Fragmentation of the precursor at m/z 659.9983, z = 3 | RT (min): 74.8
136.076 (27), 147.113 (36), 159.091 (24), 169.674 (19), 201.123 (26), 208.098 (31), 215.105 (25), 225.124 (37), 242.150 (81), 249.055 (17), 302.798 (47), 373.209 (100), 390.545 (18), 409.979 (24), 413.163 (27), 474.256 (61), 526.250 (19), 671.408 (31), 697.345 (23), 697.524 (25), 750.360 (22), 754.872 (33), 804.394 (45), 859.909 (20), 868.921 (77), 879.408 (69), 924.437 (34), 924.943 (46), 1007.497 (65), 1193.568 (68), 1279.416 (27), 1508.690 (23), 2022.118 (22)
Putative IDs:
#1 LQEVDSLWKEFETPEK (0.99)
Molecular formula: C90H136N20O30
Monoisotopic mass: 1976.9731 Da
Error: -0.0 ppm
Intensity explained: 69%
Cleavages seen: 11 of 15
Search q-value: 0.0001
From protein: Nucleolar protein 58 (Nop58, Q6DFW4)
Taxon: Mus musculus
Assigned peaks: 147.113 = y1 | 159.091 = immonium W | 201.123 = int(SL) | 225.124 = b2-NH3 | 242.150 = b2 | 373.209 = y3 | 474.256 = y4 | 697.345 = y11++ | 750.360 = y6 | 754.872 = y12++ | 804.394 = y13++ | 859.909 = y14-H2O++ | 868.921 = y14++ | 879.408 = y7 | 924.437 = y15-NH3++ | 924.943 = y15-NH3++ isotope | 1007.497 = y8 | 1193.568 = y9

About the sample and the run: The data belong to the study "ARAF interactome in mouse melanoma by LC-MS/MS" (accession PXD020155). The sample was taken from Mus musculus. Experimental condition: strain: NRAS-mutated mouse melanoma cells; material: cultured melanoma cells; medium: HAM F-12 with 10% fetal bovine serum; extract: anti-ARAF immunoprecipitation, on-bead tryptic digest. For digestion, trypsin was used. Instrument and fragmentation method: Q Exactive HF-X, HCD.